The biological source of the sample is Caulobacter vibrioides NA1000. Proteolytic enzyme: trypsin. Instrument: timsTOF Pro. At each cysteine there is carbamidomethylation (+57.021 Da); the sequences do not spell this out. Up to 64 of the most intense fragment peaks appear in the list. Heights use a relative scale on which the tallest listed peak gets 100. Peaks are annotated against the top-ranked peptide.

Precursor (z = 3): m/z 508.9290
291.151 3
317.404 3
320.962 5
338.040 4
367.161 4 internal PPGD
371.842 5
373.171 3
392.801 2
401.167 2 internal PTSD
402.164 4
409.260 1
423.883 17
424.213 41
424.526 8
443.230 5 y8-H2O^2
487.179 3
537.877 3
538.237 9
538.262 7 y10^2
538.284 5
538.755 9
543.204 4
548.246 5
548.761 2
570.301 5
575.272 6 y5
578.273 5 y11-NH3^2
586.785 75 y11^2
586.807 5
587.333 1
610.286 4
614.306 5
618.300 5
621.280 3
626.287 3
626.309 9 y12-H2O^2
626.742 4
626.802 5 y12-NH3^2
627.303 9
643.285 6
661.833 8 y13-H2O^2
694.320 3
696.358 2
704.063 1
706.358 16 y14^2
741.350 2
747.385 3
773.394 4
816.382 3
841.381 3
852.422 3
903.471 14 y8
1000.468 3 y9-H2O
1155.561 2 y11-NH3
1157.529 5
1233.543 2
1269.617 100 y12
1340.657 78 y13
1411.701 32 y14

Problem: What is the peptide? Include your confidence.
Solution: IAAPPGDATRPTSDR
Confidence: very strong, 99%